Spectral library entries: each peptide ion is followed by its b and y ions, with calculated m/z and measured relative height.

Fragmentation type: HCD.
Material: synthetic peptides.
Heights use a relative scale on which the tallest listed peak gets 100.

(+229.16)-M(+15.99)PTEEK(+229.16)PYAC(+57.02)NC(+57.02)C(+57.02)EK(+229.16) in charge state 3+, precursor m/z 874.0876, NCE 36
m/z 376.276 (I=39)(y(1))  m/z 377.206 (I=45)(b(1))  m/z 505.318 (I=15)(y(2))  m/z 595.828 (I=15)(b(6)++)  m/z 665.349 (I=19)(y(3))  m/z 704.349 (I=3)(b(4))  m/z 715.807 (I=7)(y(9)++)  m/z 725.886 (I=5)(b(8)++)
m/z 761.405 (I=4)(b(9)++)  m/z 825.380 (I=23)(y(4))  m/z 833.391 (I=7)(b(5))  m/z 894.436 (I=31)(y(10)++)  m/z 939.423 (I=23)(y(5))  m/z 958.957 (I=19)(y(11)++)  m/z 1023.478 (I=21)(y(12)++)  m/z 1099.453 (I=35)(y(6))
m/z 1122.529 (I=100)(y(14)++)  m/z 1170.490 (I=33)(y(7))  m/z 1333.554 (I=9)(y(8))  m/z 1430.606 (I=67)(y(9))

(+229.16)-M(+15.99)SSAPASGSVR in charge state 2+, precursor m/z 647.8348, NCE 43
m/z 175.119 (I=100)(y(1))  m/z 274.187 (I=14)(y(2))  m/z 361.219 (I=5)(y(3))  m/z 377.206 (I=5)(b(1))  m/z 418.241 (I=18)(y(4))  m/z 464.238 (I=4)(b(2))  m/z 505.273 (I=7)(y(5))  m/z 551.270 (I=5)(b(3))
m/z 576.310 (I=6)(y(6))  m/z 622.307 (I=23)(b(4))  m/z 673.363 (I=35)(y(7))  m/z 744.400 (I=25)(y(8))  m/z 790.397 (I=3)(b(6))  m/z 831.432 (I=55)(y(9))  m/z 918.464 (I=44)(y(10))

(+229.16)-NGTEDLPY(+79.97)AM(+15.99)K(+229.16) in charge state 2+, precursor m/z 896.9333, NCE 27
m/z 344.213 (I=15)(b(1))  m/z 376.276 (I=18)(y(1))  m/z 401.235 (I=5)(b(2))  m/z 502.282 (I=9)(b(3))  m/z 523.311 (I=4)(y(2))  m/z 594.348 (I=4)(y(3))  m/z 631.325 (I=15)(b(4))  m/z 746.352 (I=100)(b(5))
m/z 859.436 (I=56)(b(6))  m/z 934.431 (I=44)(y(5))  m/z 956.489 (I=1)(b(7))  m/z 1047.515 (I=45)(y(6))  m/z 1162.542 (I=6)(y(7))  m/z 1270.555 (I=3)(b(9))  m/z 1417.591 (I=4)(b(10))  m/z 1449.653 (I=4)(y(10))

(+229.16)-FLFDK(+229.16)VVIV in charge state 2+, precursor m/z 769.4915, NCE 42
m/z 231.170 (I=12)(y(2))  m/z 377.239 (I=80)(b(1))  m/z 490.323 (I=53)(b(2))  m/z 555.342 (I=100)(b(5)++)  m/z 604.876 (I=78)(b(6)++)  m/z 637.391 (I=23)(b(3))  m/z 654.410 (I=40)(b(7)++)  m/z 710.952 (I=4)(b(8)++)
m/z 752.418 (I=93)(b(4))  m/z 786.565 (I=20)(y(5))  m/z 1048.660 (I=5)(y(7))  m/z 1161.745 (I=5)(y(8))

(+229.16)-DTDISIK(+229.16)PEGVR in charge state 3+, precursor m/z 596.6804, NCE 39
m/z 175.119 (I=69)(y(1))  m/z 274.187 (I=3)(y(2))  m/z 331.209 (I=58)(y(3))  m/z 345.197 (I=31)(b(1))  m/z 446.245 (I=8)(b(2))  m/z 457.785 (I=10)(y(6)++)  m/z 514.327 (I=8)(y(7)++)  m/z 557.304 (I=36)(y(5))
m/z 557.843 (I=15)(y(8)++)  m/z 561.272 (I=100)(b(3))  m/z 614.385 (I=92)(y(9)++)  m/z 616.369 (I=87)(b(7)++)  m/z 671.898 (I=8)(y(10)++)  m/z 674.356 (I=15)(b(4))  m/z 722.422 (I=33)(y(11)++)  m/z 729.416 (I=23)(b(9)++)
m/z 757.927 (I=19)(b(10)++)  m/z 761.388 (I=24)(b(5))  m/z 807.461 (I=27)(b(11)++)  m/z 874.472 (I=9)(b(6))  m/z 914.562 (I=4)(y(6))  m/z 1027.646 (I=3)(y(7))  m/z 1114.678 (I=6)(y(8))  m/z 1457.825 (I=3)(b(9))

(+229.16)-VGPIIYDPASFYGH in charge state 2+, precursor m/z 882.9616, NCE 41
m/z 156.077 (I=100)(y(1))  m/z 213.098 (I=70)(y(2))  m/z 329.239 (I=36)(b(1))  m/z 376.162 (I=21)(y(3))  m/z 386.260 (I=24)(b(2))  m/z 483.313 (I=6)(b(3))  m/z 523.230 (I=4)(y(4))  m/z 596.397 (I=57)(b(4))
m/z 610.262 (I=4)(y(5))  m/z 681.299 (I=2)(y(6))  m/z 709.481 (I=41)(b(5))  m/z 778.352 (I=7)(y(7))  m/z 872.544 (I=12)(b(6))  m/z 987.571 (I=57)(b(7))  m/z 1155.661 (I=2)(b(9))  m/z 1242.693 (I=2)(b(10))

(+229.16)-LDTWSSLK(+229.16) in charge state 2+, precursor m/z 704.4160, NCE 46
m/z 343.254 (I=30)(b(1))  m/z 376.276 (I=34)(y(1))  m/z 458.281 (I=100)(b(2))  m/z 489.360 (I=13)(y(2))  m/z 559.329 (I=31)(b(3))  m/z 576.392 (I=12)(y(3))  m/z 663.424 (I=14)(y(4))  m/z 745.408 (I=9)(b(4))
m/z 832.440 (I=8)(b(5))  m/z 849.503 (I=3)(y(5))  m/z 919.472 (I=3)(b(6))  m/z 950.551 (I=4)(y(6))

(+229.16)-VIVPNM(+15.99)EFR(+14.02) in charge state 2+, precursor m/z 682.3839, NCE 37
m/z 189.135 (I=35)(y(1))  m/z 329.239 (I=80)(b(1))  m/z 336.203 (I=58)(y(2))  m/z 442.323 (I=79)(b(2))  m/z 465.246 (I=7)(y(3))  m/z 541.391 (I=100)(b(3))  m/z 752.487 (I=14)(b(5))  m/z 823.377 (I=5)(y(6))
m/z 922.445 (I=2)(y(7))  m/z 1028.565 (I=2)(b(7))  m/z 1035.529 (I=5)(y(8))